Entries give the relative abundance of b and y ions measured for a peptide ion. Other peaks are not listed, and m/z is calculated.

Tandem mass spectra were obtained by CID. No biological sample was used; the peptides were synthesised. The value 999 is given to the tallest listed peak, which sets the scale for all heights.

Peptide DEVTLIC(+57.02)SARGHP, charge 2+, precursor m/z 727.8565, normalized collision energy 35
245.077; 62 [b2]
253.130; 6 [y2]
310.151; 23 [y3]
344.145; 54 [b3]
445.193; 57 [b4]
449.222; 16 [y8++]
466.252; 36 [y4]
505.764; 27 [y9++]
537.289; 45 [y5]
556.287; 122 [y10++]
558.277; 92 [b5]
573.285; 5 [b10++]
601.795; 11 [b11++]
605.822; 114 [y11++]
624.321; 97 [y6]
670.325; 999 [b12++]
670.343; 999 [y12++]
671.361; 447 [b6]
784.352; 393 [y7]
831.392; 27 [b7]
897.436; 267 [y8]
918.424; 10 [b8]
989.461; 10 [b9]
1010.520; 91 [y9]
1111.568; 93 [y10]
1145.562; 168 [b10]
1202.583; 130 [b11]
1210.636; 10 [y11]
1339.642; 102 [b12]
1339.679; 102 [y12]

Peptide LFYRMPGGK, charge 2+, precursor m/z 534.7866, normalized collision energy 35
179.608; 1 [y4++]
204.134; 37 [y2]
245.128; 7 [y5++]
261.156; 150 [y3]
261.160; 150 [b2]
323.179; 7 [y6++]
356.186; 7 [b5++]
358.208; 262 [y4]
404.710; 236 [y7++]
404.712; 236 [b6++]
424.223; 19 [b3]
433.223; 17 [b7++]
461.734; 22 [b8++]
478.245; 547 [y8++]
489.249; 103 [y5]
580.324; 158 [b4]
645.350; 161 [y6]
711.365; 345 [b5]
808.413; 999 [y7]
808.417; 999 [b6]
865.439; 125 [b7]
922.460; 214 [b8]
955.482; 139 [y8]

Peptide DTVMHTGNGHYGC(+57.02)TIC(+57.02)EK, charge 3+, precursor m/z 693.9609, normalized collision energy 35
217.082; 20 [b2]
275.139; 2 [y4++]
276.155; 23 [y2]
316.150; 87 [b3]
343.152; 6 [b6++]
428.685; 19 [b8++]
434.189; 24 [y7++]
436.186; 89 [y3]
447.191; 46 [b4]
457.195; 22 [b9++]
515.720; 111 [y8++]
525.725; 277 [b10++]
549.270; 73 [y4]
584.250; 221 [b5]
607.256; 211 [b11++]
635.767; 67 [b12++]
650.318; 203 [y5]
685.297; 999 [b6]
698.293; 22 [y12++]
715.782; 15 [b13++]
742.319; 17 [b7]
748.816; 462 [y13++]
766.306; 51 [b14++]
810.348; 76 [y6]
817.346; 712 [y14++]
822.848; 60 [b15++]
856.362; 41 [b8]
867.370; 556 [y7]
882.866; 689 [y15++]
913.383; 72 [b9]
932.400; 256 [y16++]
967.385; 143 [b17++]
1030.433; 435 [y8]
1050.442; 76 [b10]
1167.492; 5 [y9]
1213.505; 11 [b11]
1224.514; 7 [y10]
1338.557; 3 [y11]
1395.578; 8 [y12]
1430.558; 2 [b13]
1496.626; 4 [y13]
1644.689; 2 [b15]

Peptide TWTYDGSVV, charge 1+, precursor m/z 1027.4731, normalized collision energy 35
288.134; 3 [b2]
361.208; 2 [y4]
389.182; 15 [b3]
476.235; 41 [y5]
552.245; 27 [b4]
639.298; 127 [y6]
667.272; 230 [b5]
724.294; 78 [b6]
740.346; 205 [y7]
811.326; 201 [b7]
910.394; 999 [b8]
926.425; 3 [y8]

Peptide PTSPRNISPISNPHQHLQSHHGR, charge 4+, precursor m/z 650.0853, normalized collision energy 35
198.435; 6 [y5+++]
199.108; 27 [b2]
232.140; 19 [y2]
241.121; 14 [y6+++]
253.633; 24 [y4++]
270.150; 25 [b5++]
278.816; 2 [y7+++]
286.140; 20 [b3]
297.149; 11 [y5++]
327.172; 18 [b6++]
361.178; 25 [y6++]
367.188; 14 [y9+++]
369.199; 36 [y3]
383.193; 11 [b4]
383.714; 86 [b7++]
412.875; 107 [y10+++]
417.720; 134 [y7++]
427.230; 171 [b8++]
445.226; 83 [y11+++]
475.756; 115 [b9++]
483.240; 18 [y12+++]
486.250; 58 [y8++]
500.264; 56 [b14+++]
506.258; 89 [y4]
512.251; 129 [y13+++]
532.298; 93 [b10++]
539.294; 32 [b5]
549.945; 94 [y14+++]
550.279; 94 [y9++]
575.814; 78 [b11++]
582.296; 294 [y15+++]
588.636; 106 [b16+++]
593.290; 159 [y5]
611.307; 156 [y16+++]
618.808; 231 [y10++]
626.331; 289 [b17+++]
653.337; 7 [b6]
667.335; 500 [y11++]
681.362; 24 [b13++]
721.349; 98 [y6]
724.356; 170 [y12++]
739.049; 19 [y19+++]
743.714; 33 [b20+++]
749.892; 103 [b14++]
766.421; 124 [b7]
767.872; 642 [y13++]
771.400; 56 [y20+++]
813.921; 29 [b15++]
824.414; 106 [y14++]
834.094; 612 [y22+++]
834.433; 612 [y7]
853.453; 252 [b8]
872.941; 999 [y15++]
882.450; 137 [b16++]
916.457; 157 [y16++]
950.505; 10 [b9]
971.492; 48 [y8]
1003.022; 14 [b18++]
1030.020; 24 [y18++]
1046.538; 7 [b19++]
1063.589; 41 [b10]
1099.550; 27 [y9]
1108.071; 3 [y19++]
1150.621; 11 [b11]
1183.597; 2 [b21++]
1264.664; 24 [b12]
1333.662; 7 [y11]

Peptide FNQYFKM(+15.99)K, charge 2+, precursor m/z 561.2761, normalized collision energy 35
262.119; 386 [b2]
285.159; 9 [y4++]
294.148; 296 [y2]
390.177; 350 [b3]
422.243; 848 [y3]
430.720; 239 [y6++]
487.742; 795 [y7++]
488.223; 795 [b7++]
553.241; 798 [b4]
569.312; 349 [y4]
700.309; 259 [b5]
732.375; 999 [y5]
828.404; 93 [b6]
860.433; 548 [y6]
974.476; 37 [y7]
975.439; 200 [b7]

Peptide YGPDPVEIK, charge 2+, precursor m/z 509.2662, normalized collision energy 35
147.113; 6 [y1]
221.092; 56 [b2]
260.197; 79 [y2]
293.184; 2 [y5++]
318.145; 4 [b3]
350.697; 2 [y6++]
389.239; 17 [y3]
399.224; 999 [y7++]
427.735; 61 [y8++]
433.172; 168 [b4]
488.308; 4 [y4]
530.225; 2 [b5]
585.361; 294 [y5]
629.293; 19 [b6]
700.388; 28 [y6]
758.336; 76 [b7]
797.440; 183 [y7]
854.462; 99 [y8]
871.420; 36 [b8]

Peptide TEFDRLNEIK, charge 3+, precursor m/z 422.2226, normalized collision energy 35
147.113; 18 [y1]
195.123; 2 [y3++]
231.098; 103 [b2]
252.145; 2 [y4++]
260.197; 34 [y2]
308.687; 12 [y5++]
325.151; 7 [b5++]
378.166; 32 [b3]
386.737; 24 [y6++]
389.239; 17 [y3]
444.251; 29 [y7++]
493.193; 14 [b4]
503.235; 27 [b8++]
503.282; 27 [y4]
517.785; 999 [y8++]
559.777; 23 [b9++]
582.306; 115 [y9++]
616.366; 28 [y5]
649.294; 1 [b5]
762.378; 3 [b6]
772.468; 1 [y6]
876.421; 1 [b7]
1005.464; 2 [b8]